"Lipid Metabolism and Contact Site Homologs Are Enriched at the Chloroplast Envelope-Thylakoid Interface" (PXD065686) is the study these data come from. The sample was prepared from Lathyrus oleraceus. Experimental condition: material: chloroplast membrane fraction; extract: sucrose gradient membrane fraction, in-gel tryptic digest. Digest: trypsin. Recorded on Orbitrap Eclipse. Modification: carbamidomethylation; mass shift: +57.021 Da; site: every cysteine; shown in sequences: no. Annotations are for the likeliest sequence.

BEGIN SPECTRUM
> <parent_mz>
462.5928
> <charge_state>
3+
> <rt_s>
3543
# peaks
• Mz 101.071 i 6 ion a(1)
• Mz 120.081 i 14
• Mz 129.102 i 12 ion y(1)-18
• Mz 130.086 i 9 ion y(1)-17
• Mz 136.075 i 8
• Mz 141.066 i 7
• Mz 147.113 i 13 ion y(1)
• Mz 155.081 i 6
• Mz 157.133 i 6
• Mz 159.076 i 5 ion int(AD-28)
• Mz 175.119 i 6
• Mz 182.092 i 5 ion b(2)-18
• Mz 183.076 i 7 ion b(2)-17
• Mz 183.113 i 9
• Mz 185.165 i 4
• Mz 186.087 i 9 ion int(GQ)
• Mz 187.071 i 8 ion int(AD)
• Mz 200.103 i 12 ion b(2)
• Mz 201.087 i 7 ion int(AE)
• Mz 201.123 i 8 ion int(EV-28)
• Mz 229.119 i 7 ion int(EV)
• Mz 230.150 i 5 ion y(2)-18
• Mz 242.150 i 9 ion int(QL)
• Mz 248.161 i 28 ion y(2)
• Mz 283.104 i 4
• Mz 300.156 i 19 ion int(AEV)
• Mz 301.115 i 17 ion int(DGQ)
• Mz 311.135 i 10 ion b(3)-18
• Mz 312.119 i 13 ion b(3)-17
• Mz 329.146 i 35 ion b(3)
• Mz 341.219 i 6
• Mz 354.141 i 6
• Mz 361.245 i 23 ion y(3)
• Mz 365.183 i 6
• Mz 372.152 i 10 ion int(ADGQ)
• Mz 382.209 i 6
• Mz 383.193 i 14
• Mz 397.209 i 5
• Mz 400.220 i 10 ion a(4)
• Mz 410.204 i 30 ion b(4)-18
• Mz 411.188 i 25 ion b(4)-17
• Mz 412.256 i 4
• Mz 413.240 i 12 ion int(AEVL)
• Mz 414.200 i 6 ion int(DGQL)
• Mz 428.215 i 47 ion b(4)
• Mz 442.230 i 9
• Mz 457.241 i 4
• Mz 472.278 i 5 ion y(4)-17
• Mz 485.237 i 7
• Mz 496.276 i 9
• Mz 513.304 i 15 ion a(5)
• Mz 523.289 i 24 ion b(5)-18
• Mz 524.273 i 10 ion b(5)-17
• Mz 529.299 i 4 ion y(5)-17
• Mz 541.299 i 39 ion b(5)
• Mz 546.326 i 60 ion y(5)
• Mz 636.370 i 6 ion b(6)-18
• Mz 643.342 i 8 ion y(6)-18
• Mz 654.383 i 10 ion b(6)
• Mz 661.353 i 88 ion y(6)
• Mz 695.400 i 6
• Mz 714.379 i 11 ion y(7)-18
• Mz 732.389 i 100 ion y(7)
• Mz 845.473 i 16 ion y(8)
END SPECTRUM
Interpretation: QAEVLLADGQLTK
Estimated confidence: favoured
Lower-ranked matches: QAEVILADGQLTK - outside chance